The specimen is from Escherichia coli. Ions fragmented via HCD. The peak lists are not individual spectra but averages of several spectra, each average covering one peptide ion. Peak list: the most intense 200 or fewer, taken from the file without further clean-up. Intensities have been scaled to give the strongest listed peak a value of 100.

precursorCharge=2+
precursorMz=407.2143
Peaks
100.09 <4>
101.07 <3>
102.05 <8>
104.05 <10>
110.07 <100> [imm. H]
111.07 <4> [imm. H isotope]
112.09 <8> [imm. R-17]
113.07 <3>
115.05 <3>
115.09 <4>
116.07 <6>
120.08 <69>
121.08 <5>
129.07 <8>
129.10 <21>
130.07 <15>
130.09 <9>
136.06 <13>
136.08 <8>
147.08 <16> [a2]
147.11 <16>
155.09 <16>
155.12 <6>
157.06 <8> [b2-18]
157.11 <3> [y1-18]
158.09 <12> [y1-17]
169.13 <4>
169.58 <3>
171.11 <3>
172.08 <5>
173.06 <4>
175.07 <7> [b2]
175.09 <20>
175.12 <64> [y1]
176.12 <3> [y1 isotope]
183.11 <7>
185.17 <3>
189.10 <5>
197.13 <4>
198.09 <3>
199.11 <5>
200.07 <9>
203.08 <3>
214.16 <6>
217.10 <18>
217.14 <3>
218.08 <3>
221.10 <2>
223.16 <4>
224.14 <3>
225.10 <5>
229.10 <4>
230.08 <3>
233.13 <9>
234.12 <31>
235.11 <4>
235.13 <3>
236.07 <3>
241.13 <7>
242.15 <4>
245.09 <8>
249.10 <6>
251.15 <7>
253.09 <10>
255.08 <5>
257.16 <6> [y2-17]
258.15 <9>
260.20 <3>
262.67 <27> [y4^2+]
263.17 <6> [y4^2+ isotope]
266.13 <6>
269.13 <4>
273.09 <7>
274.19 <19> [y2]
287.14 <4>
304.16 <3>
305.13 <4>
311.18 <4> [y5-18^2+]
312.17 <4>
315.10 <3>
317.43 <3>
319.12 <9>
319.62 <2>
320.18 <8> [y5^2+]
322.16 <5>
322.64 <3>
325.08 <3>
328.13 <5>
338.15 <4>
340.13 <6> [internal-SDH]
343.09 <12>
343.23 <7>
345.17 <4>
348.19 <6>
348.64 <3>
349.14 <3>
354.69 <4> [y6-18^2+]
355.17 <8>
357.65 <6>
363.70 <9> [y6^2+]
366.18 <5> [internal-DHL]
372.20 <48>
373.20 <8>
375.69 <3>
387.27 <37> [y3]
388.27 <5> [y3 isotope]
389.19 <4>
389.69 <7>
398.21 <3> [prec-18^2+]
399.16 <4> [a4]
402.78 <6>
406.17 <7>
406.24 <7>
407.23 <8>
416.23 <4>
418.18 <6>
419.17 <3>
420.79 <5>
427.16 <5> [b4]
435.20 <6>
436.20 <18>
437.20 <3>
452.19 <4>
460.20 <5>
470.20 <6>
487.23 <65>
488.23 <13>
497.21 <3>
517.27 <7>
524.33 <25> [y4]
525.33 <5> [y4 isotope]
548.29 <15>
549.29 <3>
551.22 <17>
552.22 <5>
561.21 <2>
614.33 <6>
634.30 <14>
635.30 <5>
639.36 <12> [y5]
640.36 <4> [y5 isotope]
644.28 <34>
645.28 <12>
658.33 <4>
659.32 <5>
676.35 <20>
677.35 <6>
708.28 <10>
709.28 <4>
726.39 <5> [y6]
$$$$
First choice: SSDHLVR - 99%
Mods: none
Molecular formula: C33H56N12O12
Bonds covered: 6 of 6
Residues the ladder does not order: none